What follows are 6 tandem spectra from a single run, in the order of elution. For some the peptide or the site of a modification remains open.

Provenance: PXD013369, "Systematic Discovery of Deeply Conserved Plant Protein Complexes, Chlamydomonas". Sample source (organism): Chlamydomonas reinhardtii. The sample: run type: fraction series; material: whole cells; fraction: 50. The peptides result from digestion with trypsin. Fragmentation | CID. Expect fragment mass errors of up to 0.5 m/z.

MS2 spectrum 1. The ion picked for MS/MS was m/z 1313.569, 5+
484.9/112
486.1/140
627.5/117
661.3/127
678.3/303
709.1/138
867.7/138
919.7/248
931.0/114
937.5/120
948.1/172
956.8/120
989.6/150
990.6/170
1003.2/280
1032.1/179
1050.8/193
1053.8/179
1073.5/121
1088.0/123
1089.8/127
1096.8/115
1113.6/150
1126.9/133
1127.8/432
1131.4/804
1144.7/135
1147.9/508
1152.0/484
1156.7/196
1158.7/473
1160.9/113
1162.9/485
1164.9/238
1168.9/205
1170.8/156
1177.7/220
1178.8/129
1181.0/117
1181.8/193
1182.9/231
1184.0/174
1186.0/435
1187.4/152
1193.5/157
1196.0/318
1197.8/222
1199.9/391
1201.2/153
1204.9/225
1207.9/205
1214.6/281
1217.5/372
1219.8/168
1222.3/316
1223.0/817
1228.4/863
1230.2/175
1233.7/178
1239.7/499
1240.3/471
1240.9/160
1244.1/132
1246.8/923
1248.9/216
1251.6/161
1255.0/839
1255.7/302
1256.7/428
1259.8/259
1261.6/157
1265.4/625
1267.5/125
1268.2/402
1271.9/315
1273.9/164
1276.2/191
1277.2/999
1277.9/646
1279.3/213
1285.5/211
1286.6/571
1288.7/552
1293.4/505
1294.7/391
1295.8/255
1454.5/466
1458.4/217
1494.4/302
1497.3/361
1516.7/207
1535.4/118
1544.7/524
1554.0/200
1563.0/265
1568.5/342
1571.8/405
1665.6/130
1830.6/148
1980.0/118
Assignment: unassigned
Measured neutral mass: 6562.809 Da

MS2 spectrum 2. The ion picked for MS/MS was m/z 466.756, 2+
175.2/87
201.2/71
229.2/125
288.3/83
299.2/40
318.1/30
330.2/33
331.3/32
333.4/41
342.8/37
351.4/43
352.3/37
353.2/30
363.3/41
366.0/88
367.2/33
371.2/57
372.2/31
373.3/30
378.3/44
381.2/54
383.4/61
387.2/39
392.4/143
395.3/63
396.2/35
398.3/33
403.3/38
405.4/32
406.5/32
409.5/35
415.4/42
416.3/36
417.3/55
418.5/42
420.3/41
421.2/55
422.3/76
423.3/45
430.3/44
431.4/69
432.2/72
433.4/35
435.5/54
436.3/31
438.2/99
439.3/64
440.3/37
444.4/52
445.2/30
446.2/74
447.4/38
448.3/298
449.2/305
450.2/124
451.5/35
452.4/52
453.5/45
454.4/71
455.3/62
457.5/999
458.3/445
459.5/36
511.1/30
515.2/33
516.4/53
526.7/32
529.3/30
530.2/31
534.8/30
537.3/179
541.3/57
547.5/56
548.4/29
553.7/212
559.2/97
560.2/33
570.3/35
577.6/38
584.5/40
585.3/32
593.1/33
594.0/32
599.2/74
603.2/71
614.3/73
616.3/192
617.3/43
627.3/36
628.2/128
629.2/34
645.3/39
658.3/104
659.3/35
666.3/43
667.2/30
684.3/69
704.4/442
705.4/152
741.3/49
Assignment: VETSLDLR - fair, 75%
Measured neutral mass: 931.497 Da
Interpreted peaks: y1 175.2; a2 201.2; b2 229.2; y2 288.3; b3 330.2; y3 403.3; prec-H2O^2+ 457.5; y4 516.4; b5 530.2; b6 645.3; y6 704.4; y6 isotope 705.4

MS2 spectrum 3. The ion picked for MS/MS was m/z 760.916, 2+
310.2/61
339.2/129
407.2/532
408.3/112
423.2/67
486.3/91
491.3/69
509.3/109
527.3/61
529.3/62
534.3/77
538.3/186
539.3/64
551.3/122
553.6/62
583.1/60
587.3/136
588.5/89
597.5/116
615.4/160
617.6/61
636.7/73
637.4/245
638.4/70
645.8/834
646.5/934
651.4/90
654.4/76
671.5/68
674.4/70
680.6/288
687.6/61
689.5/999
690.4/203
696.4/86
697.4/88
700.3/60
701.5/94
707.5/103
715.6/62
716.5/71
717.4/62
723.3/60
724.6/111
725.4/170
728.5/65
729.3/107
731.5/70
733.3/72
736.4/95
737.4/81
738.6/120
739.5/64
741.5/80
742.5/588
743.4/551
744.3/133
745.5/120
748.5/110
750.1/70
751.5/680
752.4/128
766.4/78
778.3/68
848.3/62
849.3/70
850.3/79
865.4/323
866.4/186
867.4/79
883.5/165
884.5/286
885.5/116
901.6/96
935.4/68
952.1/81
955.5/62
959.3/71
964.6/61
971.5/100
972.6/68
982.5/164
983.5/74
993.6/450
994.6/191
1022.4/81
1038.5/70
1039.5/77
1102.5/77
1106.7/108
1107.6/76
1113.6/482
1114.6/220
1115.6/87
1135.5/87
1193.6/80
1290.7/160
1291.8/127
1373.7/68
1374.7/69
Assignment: FRELVPQLGGNYK - speculative, 30% or GGRGGAAAGPGRAGRPR - speculative, 10%
More than one peptide fits the precursor and some of the fragments.
Measured neutral mass: 1519.817 Da
Interpreted peaks for the first candidate: y2 310.2; y3-NH3 407.2; y3-NH3 isotope 408.3; b4-NH3 529.3; y5 538.3; y5 isotope 539.3; y6 651.4; y12^2+ 687.6; b6-H2O 724.6; b6-NH3 725.4; b6 742.5; prec-H2O^2+ 751.5; a8 955.5; b11-H2O 1193.6; y12 1373.7; b12 1374.7

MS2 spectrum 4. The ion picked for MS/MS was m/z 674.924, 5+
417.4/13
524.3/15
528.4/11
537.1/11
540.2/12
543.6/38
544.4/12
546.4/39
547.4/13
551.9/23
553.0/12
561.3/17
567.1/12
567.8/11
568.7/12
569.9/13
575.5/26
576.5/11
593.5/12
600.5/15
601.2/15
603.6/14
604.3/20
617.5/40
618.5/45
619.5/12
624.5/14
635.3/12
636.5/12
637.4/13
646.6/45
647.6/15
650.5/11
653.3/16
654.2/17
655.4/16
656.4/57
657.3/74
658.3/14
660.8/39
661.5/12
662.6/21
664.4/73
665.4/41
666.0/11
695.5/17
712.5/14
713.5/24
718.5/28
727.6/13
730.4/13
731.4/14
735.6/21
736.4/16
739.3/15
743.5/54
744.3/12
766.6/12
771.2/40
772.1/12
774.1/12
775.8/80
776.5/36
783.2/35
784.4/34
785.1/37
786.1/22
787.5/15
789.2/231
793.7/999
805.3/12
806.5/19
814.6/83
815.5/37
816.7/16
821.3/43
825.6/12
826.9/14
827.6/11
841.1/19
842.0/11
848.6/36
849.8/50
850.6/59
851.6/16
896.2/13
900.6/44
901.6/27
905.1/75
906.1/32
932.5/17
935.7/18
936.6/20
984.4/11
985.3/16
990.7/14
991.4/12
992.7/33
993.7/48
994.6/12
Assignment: no reliable match
Measured neutral mass: 3369.584 Da

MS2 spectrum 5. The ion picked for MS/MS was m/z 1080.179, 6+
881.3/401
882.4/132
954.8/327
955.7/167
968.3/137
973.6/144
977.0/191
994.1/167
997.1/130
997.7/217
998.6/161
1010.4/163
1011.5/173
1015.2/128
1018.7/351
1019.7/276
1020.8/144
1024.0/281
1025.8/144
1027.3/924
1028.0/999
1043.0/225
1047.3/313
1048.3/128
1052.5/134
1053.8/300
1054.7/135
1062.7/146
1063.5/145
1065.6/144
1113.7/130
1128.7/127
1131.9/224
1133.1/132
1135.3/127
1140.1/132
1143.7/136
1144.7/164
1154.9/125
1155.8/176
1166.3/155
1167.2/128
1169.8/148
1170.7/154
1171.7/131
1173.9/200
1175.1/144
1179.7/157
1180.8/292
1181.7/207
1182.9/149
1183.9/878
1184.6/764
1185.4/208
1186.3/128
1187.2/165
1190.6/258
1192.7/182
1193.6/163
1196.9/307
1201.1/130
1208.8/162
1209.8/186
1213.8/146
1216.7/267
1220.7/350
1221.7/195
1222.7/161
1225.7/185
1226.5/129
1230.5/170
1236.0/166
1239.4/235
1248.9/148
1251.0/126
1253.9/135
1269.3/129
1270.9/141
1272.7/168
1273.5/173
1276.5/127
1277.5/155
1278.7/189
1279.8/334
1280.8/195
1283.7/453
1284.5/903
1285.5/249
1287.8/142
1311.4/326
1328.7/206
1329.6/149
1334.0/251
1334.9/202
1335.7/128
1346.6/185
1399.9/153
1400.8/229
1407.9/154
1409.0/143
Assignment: not identified
Measured neutral mass: 6475.030 Da

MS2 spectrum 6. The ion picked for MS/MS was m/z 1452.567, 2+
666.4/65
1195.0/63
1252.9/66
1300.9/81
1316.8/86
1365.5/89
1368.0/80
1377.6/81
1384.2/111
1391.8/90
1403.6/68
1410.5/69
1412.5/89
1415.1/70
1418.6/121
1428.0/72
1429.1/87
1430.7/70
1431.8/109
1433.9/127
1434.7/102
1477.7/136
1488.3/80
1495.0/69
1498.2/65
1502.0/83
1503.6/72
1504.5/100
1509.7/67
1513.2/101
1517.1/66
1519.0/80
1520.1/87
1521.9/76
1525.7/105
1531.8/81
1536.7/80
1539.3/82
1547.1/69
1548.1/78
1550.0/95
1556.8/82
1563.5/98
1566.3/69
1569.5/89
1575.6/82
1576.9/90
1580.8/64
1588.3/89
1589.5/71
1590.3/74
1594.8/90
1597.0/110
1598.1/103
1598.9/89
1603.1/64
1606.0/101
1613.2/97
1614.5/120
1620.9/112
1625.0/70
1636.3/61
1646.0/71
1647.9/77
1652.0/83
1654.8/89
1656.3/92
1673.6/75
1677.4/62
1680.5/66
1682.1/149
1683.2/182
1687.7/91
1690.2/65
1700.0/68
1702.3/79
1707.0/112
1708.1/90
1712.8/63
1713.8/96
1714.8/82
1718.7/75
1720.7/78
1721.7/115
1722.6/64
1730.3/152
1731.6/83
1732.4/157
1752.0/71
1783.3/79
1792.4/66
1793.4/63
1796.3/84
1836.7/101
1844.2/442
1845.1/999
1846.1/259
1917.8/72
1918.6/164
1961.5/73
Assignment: none found
Measured neutral mass: 2903.119 Da